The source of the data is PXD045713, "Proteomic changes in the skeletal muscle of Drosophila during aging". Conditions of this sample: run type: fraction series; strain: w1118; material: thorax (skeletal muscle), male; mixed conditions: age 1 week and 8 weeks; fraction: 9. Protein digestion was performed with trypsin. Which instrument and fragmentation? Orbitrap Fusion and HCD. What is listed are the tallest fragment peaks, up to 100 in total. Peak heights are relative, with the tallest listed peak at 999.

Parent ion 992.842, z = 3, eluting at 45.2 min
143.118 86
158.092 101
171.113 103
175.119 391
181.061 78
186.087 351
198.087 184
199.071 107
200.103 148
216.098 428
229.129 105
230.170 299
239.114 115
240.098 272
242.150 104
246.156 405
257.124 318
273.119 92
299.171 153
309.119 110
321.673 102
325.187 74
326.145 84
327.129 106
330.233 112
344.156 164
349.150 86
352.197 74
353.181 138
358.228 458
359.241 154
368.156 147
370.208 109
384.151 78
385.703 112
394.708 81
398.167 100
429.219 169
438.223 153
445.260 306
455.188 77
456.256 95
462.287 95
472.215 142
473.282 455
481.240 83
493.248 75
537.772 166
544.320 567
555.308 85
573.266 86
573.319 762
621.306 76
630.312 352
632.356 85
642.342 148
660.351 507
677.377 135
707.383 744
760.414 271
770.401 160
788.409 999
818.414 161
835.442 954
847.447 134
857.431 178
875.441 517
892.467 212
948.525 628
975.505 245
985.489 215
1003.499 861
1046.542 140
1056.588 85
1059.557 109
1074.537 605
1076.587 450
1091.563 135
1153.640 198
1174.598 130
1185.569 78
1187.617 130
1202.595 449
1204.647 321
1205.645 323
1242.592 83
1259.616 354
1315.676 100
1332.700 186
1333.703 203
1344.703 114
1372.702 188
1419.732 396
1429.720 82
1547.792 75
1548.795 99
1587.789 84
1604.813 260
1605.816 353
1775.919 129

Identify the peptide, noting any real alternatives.
[+229.1629]-QSQSQSQAQGLGQSQQQIQYANIAR (prob. 0.99)

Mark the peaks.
{"y1": 175.119, "y2": 246.156, "y3": 359.241, "y4": 473.282, "y5": 544.320, "y6": 707.383, "y7": 835.442, "y8": 948.525, "y9": 1076.587, "y10": 1204.647, "y11": 1332.700, "y12": 1419.732, "y13": 1547.792, "y14": 1604.813, "b1": 358.228, "b2": 445.260, "b3": 573.319, "b4": 660.351, "b5": 788.409, "b6": 875.441, "b7": 1003.499, "b8": 1074.537, "b9": 1202.595, "b10": 1259.616, "b11": 1372.702, "b12": 1429.720, "y1-NH3": 158.092, "y2-NH3": 229.129, "y4-NH3": 456.256, "y7-NH3": 818.414, "y9-NH3": 1059.557, "y10-NH3": 1187.617, "y11-NH3": 1315.676, "y14-NH3": 1587.789, "b3-H2O": 555.308, "b4-H2O": 642.342, "b5-H2O": 770.401, "b6-H2O": 857.431, "b7-H2O": 985.489, "b9-NH3": 1185.569, "b10-NH3": 1242.592, "a1": 330.233, "a4": 632.356, "a5": 760.414, "a6": 847.447, "a7": 975.505, "a8": 1046.542, "a9": 1174.598, "a11": 1344.703, "internal GL-CO": 143.118, "internal GL": 171.113, "internal QG": 186.087, "internal SQ-H2O": 198.087, "internal QA": 200.103, "internal SQ": 216.098, "internal QI": 242.150, "internal QQ": 257.124, "internal GQS": 273.119, "internal QGL": 299.171, "internal QSQ-H2O": 326.145, "internal QSQ": 344.156, "internal YAN": 349.150, "internal QQI": 370.208, "internal QSQQ": 472.215, "cleaved tag": 230.170, "y10 isotope": 1205.645, "y11 isotope": 1333.703, "y13 isotope": 1548.795, "y14 isotope": 1605.816}

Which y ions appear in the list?
y1, y2, y3, y4, y5, y6, y7, y8, y9, y10, y11, y12, y13 and y14.

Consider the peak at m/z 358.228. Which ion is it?
m/z 358.228 corresponds to b1, i.e. the first residue (Q), charge 1+.

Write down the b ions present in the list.
b1, b2, b3, b4, b5, b6, b7, b8, b9, b10, b11 and b12.

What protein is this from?
GH11711p (CG17093, Q9VKT1), residues 117 to 141.